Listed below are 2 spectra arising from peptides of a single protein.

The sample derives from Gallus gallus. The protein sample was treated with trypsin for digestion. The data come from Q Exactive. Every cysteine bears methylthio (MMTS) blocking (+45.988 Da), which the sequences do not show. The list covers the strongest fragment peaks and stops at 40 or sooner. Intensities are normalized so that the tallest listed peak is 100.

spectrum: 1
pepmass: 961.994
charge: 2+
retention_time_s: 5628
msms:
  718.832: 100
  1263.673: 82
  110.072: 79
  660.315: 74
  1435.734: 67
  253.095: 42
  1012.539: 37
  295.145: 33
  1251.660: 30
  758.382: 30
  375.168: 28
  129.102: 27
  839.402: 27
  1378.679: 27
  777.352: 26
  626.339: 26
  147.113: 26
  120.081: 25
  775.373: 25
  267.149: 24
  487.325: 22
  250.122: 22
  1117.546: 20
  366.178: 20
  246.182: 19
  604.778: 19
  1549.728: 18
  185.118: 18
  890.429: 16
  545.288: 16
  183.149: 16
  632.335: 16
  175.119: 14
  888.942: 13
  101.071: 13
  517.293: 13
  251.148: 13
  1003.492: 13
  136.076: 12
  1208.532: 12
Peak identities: y1 +K (147.113) | y2 +V (246.182) | y4 +IQ (487.325) | y11 (1263.673) | y11^2 (632.335) | y13^2 +HD (758.382) | b2 +FF (295.145) | b4 +LH (545.288) | b5 +D (660.315) | b10^2 (604.778) | b12^2 +LD (718.832) | b13 +I (1549.728) | b13^2 (775.373) | b14^2 +Q (839.402) | b15^2 +V (888.942) | y1-18 (129.102) | a2 (267.149) | a4 (517.293) | int. HD (253.095) | int. LHD (366.178) | immonium Q (101.071) | immonium H (110.072) | immonium F (120.081)
Best candidate: FFLHDPAHQDLDIQVK (confidence 0.99)

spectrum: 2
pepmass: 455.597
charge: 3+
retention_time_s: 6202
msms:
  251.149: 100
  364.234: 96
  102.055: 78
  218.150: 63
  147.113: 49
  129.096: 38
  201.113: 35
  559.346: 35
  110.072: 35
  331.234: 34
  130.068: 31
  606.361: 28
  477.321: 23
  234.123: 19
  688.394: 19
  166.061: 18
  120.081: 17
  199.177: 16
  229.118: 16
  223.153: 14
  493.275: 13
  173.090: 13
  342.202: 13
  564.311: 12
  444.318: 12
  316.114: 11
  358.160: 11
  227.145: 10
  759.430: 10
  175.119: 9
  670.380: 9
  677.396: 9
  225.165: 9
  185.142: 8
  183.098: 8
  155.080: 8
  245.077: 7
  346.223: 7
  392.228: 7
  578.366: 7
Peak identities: y1 +K (147.113) | y2 +A (218.150) | y3 +I (331.234) | y4 +L (444.318) | y5 +D (559.346) | y6 +E (688.394) | y7 +A (759.430) | b2 +IH (251.149) | b3 +L (364.234) | b4 +L (477.321) | b5 +E (606.361) | b6 +A (677.396) | y6-18 (670.380) | b3-18 (346.223) | a2 (223.153) | a5 (578.366) | int. DL (229.118) | int. ED (245.077) | int. AED (316.114) | int. DLI (342.202) | int. EDL (358.160) | int. HLLE (493.275) | immonium E (102.055) | immonium H (110.072)
Best candidate: IHLLEAEDLIAK (confidence 0.99)

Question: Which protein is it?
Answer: Extended synaptotagmin-1 (ESYT1, A0A8V1A0A0).

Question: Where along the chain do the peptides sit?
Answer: FFLHDPAHQDLDIQVK (765-780), IHLLEAEDLIAK (877-888).

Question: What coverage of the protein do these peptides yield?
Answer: Coverage 2% (28/1327 residues).